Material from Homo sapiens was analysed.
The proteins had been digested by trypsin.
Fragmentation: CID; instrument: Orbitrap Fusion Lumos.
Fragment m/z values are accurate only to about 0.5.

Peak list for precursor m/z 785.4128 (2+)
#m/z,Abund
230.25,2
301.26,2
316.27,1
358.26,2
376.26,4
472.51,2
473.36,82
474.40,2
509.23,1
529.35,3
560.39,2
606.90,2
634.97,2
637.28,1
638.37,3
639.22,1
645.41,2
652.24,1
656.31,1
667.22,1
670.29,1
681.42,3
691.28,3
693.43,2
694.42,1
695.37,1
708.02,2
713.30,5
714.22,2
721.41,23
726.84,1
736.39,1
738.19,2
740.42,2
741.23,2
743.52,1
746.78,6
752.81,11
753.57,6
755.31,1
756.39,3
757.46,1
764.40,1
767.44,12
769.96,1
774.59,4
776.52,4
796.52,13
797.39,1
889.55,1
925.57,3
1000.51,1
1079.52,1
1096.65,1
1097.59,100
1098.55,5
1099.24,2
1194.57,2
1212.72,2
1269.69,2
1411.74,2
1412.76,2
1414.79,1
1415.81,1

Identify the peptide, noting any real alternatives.
1. [TMT6plex]-AGPPEDEGDPK[TMT6plex], very high, 99%

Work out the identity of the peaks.
- y(1)+, 376.26
- y(2)+, 473.36
- y(4)+, 645.41
- y(5)+, 774.59
- y(9)+, 1212.72
- y(9)++, 606.90
- b(1)+, 301.26
- b(5)+, 681.42
- b(6)+, 796.52
- b(7)+, 925.57
- b(9)+, 1097.59
- y(5)-H2O+, 756.39
- precursor-H2O++, 776.52
- y(2)+ isotope, 474.40
- b(6)+ isotope, 797.39